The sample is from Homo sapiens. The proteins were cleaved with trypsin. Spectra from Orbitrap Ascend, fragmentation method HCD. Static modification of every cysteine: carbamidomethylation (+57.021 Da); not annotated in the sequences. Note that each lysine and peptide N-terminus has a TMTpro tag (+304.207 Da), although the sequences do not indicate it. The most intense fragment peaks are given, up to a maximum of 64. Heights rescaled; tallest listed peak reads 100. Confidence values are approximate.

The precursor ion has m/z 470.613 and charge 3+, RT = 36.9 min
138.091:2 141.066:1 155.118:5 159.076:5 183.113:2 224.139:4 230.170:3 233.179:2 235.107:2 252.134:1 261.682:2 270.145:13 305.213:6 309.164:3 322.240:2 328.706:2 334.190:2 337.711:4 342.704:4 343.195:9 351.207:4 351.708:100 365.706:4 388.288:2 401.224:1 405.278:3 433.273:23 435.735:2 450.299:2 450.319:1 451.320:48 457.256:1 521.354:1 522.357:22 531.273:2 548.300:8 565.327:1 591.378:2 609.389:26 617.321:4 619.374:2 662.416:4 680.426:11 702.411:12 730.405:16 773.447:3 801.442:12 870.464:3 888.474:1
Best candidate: QDS[-18.0106]LASAK
Est. probability: 90%
Monoisotopic mass: 1408.8171 Da | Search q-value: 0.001 | Measured neutral mass: 1408.817 Da | Residues whose order the peaks leave open: none
Identified fragments: 451.320 (y1), 522.357 (y2), 261.682 (y2^2+), 609.389 (y3), 680.426 (y4), 433.273 (b1), 548.300 (b2), 617.321 (b3), 730.405 (b4), 801.442 (b5), 888.474 (b6), 591.378 (y3-H2O), 662.416 (y4-H2O), 531.273 (b2-NH3), 870.464 (b6-H2O), 405.278 (a1), 702.411 (a4), 773.447 (a5), 141.066 (int. AS-H2O), 155.118 (int. S[-18.0106]L-CO), 159.076 (int. AS), 183.113 (int. S[-18.0106]L), 343.195 (int. LASA), 305.213 (cleaved tag)